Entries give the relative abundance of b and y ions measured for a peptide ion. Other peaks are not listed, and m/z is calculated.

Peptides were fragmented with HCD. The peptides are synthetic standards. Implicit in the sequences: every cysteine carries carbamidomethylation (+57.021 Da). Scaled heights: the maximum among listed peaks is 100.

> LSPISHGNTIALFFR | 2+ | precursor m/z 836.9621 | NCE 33
175.119 28 y1
201.123 22 b2
298.176 26 b3
322.187 4 y2
411.260 6 b4
469.256 13 y3
582.340 13 y4
588.320 30 y10^2
631.836 39 y11^2
653.377 16 y5
688.378 6 y12^2
736.904 75 y13^2
766.461 11 y6
780.420 21 y14^2
867.509 19 y7
907.463 13 b9
981.552 26 y8
1038.573 100 y9
1091.584 5 b11
1175.632 62 y10
1262.664 79 y11
1375.748 10 y12
1472.801 7 y13

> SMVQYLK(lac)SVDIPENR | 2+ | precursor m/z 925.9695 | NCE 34
175.119 38 y1
219.080 36 b2
289.162 27 y2
318.148 17 b3
446.207 13 b4
515.257 100 y4
628.341 55 y5
743.368 22 y6
842.437 10 y7
929.469 37 y8
1129.585 21 y9
1242.669 16 y10
1405.732 8 y11

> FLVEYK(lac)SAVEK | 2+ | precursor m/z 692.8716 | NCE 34
147.113 15 y1
261.160 100 b2
276.155 11 y2
360.228 12 b3
375.224 9 y3
446.261 14 y4
448.740 8 y7^2
489.271 4 b4
533.293 42 y5
555.297 3 b9^2
733.409 31 y6
896.472 59 y7
1025.515 86 y8
1124.583 81 y9
1237.667 7 y10

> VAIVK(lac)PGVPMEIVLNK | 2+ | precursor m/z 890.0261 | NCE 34
147.113 7 y1
171.113 28 b2
261.156 9 y2
284.197 65 b3
374.240 11 y3
383.265 15 b4
473.308 12 y4
583.381 7 b5
586.392 8 y5
598.839 2 y11^2
698.897 3 y12^2
715.435 4 y6
836.524 2 b8
943.528 45 y8
1042.597 3 y9
1099.618 8 y10
1196.671 100 y11
1306.744 2 b12
1396.787 10 y12
1405.812 1 b13
1495.855 2 y13

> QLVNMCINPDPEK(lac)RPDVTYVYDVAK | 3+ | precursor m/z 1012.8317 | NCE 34
147.113 55 y1
218.150 100 y2
242.150 85 b2
317.218 62 y3
341.218 49 b3
432.245 37 y4
455.261 10 b4
586.302 10 b5
595.309 57 y5
694.377 14 y6
813.430 11 y13^2
857.440 10 y7
926.478 94 y15^2
1032.518 36 y17^2
1089.539 29 y18^2
1269.636 14 y11
1851.949 18 y15

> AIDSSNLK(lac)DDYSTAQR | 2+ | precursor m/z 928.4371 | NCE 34
175.119 73 y1
185.128 47 b2
300.155 27 b3
303.178 24 y2
374.215 22 y3
387.187 12 b4
475.262 39 y4
562.294 42 y5
588.262 16 b6
701.346 12 b7
725.358 78 y6
840.385 63 y7
841.381 58 b15^2
955.412 100 y8
1155.528 90 y9
1268.612 35 y10
1382.655 16 y11
1469.687 16 y12

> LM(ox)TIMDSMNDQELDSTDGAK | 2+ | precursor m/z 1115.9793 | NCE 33
147.113 14 y1
218.150 6 y2
261.127 100 b2
275.171 46 y3
362.174 94 b3
390.198 25 y4
475.258 18 b4
491.246 25 y5
578.278 75 y6
693.305 63 y7
806.389 35 y8
935.432 33 y9
1063.490 30 y10
1178.517 27 y11
1292.560 40 y12
1423.601 27 y13
1510.633 34 y14
1625.660 33 y15
1756.700 43 y16